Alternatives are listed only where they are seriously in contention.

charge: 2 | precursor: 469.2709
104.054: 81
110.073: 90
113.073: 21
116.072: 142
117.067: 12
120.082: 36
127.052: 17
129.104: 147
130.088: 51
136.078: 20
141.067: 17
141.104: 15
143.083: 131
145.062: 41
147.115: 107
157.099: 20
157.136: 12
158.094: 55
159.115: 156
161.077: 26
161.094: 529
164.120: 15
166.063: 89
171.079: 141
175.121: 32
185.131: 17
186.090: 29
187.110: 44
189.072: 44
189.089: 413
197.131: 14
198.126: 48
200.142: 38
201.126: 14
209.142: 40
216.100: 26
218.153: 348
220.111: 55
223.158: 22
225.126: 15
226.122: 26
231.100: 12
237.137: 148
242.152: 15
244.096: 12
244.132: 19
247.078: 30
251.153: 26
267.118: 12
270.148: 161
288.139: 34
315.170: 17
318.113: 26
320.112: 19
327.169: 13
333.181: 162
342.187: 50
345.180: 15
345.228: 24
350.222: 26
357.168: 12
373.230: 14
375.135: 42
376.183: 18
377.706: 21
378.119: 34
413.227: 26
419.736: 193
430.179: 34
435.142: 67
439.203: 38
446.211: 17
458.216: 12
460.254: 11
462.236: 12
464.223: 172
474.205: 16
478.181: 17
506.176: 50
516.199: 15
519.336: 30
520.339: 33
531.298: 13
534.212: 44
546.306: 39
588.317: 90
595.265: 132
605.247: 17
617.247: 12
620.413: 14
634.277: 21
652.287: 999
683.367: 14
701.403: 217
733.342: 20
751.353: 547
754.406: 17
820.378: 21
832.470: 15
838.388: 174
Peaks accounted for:
  701.403 y6
  419.736 y7++
  237.137 b2
  110.073 immonium H
  588.317 y5
  158.094 y1-NH3
  209.142 a2
  175.121 y1
  350.222 b3
  345.228 y3
Plausible peptides:
1) VHLNEGIR, tentative
Neutral mass: 936.527 Da

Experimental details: Sample conditions: material: bacterial cells; medium: meat simulation medium; time: exponential growth phase. Protease used: trypsin. Run on Q Exactive HF-X, fragmented with HCD.